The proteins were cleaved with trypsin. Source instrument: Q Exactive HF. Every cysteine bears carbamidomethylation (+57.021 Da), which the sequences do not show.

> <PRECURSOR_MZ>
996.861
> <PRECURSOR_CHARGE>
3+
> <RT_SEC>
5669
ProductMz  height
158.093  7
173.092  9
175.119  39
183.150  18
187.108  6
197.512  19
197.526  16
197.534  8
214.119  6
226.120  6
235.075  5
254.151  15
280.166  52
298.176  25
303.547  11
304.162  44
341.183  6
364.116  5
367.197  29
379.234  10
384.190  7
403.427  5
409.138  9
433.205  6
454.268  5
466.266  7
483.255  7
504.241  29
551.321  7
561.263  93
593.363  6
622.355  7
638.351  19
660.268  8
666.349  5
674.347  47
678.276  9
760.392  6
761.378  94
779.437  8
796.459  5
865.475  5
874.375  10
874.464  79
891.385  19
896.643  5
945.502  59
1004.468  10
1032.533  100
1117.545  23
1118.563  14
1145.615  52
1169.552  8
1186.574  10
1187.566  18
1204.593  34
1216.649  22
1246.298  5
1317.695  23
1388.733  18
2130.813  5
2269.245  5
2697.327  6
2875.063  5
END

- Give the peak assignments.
  158.093 y1-NH3, 173.092 TA internal, 175.119 y1, 187.108 SV internal, 214.119 NV internal, 235.075 SM[Oxidation] internal, 280.166 LSP-H2O internal, 298.176 LSP internal, 304.162 y2, 384.190 PTAN internal, 409.138 b4, 433.205 y3, 483.255 PTANV internal, 504.241 y4, 561.263 y5, 660.268 b7-H2O, 674.347 y6, 678.276 b7, 761.378 y7, 874.464 y8, 891.385 b9, 945.502 y9, 1004.468 b10, 1032.533 y10, 1117.545 b11, 1145.615 y11, 1186.574 b12-H2O, 1187.566 b12-NH3, 1204.593 b12, 1216.649 y12, 1317.695 y13, 1388.733 y14

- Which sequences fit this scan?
  SSM[Oxidation]SPTANVLLSPLSVATALSALSLGAEQ[Deamidated]R
P(correct): 98%